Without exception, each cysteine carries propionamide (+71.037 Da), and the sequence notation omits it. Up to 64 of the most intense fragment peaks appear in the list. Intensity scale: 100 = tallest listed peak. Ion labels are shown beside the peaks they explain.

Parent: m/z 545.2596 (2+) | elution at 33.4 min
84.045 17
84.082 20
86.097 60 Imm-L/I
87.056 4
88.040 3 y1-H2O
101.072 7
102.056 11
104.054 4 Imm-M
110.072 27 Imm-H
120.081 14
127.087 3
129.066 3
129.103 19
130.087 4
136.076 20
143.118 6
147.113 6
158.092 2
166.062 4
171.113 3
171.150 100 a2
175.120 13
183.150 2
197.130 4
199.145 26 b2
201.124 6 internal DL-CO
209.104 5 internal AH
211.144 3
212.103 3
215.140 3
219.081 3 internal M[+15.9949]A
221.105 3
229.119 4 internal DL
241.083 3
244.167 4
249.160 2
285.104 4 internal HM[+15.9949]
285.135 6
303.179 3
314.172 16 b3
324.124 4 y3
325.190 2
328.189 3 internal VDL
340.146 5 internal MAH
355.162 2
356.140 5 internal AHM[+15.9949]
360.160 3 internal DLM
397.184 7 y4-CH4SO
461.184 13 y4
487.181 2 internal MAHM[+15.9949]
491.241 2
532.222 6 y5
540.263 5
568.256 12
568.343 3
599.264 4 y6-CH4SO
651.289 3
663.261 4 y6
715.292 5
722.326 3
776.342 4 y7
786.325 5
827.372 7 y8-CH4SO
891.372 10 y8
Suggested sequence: VVDLMAHM[+15.9949]AS (0.99)
Molecular formula: C45H76N12O15S2; Precursor error: +4.8 ppm; Explained intensity: 59%; Protein: Glyceraldehyde-3-phosphate dehydrogenase (GAPDH, P04406); Taxon: Homo sapiens; Measured neutral mass: 1088.505 Da

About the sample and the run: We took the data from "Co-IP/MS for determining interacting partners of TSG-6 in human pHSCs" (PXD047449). Material from Homo sapiens was analysed. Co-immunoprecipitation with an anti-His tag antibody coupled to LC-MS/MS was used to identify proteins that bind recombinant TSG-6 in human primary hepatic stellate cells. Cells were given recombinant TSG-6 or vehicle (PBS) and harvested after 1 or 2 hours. Recorded for this sample: material: primary hepatic stellate cells; treatment: recombinant His-tagged TSG-6; time: 2 h; extract: anti-His tag co-immunoprecipitation. The peptides come from proteins digested with trypsin. Instrument: Orbitrap Fusion (fragmentation by HCD).